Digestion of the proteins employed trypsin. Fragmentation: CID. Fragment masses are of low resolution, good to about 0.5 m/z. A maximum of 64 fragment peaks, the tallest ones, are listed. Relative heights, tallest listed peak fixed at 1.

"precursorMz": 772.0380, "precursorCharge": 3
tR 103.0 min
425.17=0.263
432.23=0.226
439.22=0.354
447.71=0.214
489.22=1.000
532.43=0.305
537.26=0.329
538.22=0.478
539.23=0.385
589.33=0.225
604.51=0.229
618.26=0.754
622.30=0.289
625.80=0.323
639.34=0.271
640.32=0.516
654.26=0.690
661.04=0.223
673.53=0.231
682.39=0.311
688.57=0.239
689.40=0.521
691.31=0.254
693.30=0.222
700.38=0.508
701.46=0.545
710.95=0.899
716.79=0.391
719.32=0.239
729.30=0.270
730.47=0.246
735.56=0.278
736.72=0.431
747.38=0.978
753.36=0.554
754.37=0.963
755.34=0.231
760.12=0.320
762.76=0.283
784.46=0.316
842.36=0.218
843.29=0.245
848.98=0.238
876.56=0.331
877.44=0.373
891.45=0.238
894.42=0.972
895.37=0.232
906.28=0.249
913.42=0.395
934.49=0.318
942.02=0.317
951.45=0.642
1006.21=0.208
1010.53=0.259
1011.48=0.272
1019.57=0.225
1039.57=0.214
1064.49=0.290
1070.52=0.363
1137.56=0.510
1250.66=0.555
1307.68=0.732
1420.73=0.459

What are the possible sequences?
1) YLNQGDFIGELGLFEEGQER	confident, 99%

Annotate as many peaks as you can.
{"y3": 432.23, "y7++": 447.71, "y4": 489.22, "y10++": 589.33, "y5": 618.26, "b11++": 625.80, "b12++ or y11++": 654.26, "y12-H2O++": 673.53, "y12++": 682.39, "b6": 691.31, "b13++": 710.95, "y6-H2O": 729.30, "y6": 747.38, "b14++": 784.46, "b15++": 848.98, "y7": 894.42, "y7 isotope": 895.37, "b16++": 913.42, "b8-NH3": 934.49, "b17++": 942.02, "b8": 951.45, "b18++": 1006.21, "y18-H2O++": 1010.53, "y18++": 1019.57, "y9": 1064.49, "b19++": 1070.52, "b10": 1137.56, "b11": 1250.66, "b12": 1307.68, "b13": 1420.73}